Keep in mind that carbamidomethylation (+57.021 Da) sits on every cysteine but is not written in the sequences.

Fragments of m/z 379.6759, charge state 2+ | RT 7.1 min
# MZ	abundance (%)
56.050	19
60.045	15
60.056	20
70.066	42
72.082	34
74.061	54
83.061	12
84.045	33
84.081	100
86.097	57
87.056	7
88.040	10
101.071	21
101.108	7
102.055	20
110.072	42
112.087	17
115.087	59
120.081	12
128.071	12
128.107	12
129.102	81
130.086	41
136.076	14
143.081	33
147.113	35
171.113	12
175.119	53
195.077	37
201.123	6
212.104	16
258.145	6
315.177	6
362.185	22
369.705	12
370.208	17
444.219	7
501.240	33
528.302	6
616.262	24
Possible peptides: {"AADGPGDR": "99%"}
Modifications: none | Molecular formula: C29H47N11O13 | Calculated monoisotopic mass: 757.3355 Da | Precursor mass error: +2.3 ppm | Share of listed intensity explained: 27% | Backbone bonds with an ion: 4 of 7 | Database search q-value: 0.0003 | From protein: Gephyrin (GPHN, Q9NQX3) | Location: 380-387 | Organism: Homo sapiens | Order not shown by the fragments: P5-D7
Fragment assignments: 115.087 a2 | 175.119 y1 | 70.066 imm P | 143.081 b2 | 501.240 y5 | 616.262 y6 | 112.087 imm R-NH3 | 212.104 int GPG | 88.040 imm D | 444.219 y4

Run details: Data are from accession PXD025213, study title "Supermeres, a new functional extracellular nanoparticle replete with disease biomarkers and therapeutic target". Origin (species): Homo sapiens. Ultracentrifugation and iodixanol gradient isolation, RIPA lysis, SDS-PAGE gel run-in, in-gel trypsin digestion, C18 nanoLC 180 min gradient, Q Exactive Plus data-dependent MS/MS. The proteins had been digested by trypsin. Note that the data were acquired on Q Exactive Plus with HCD fragmentation.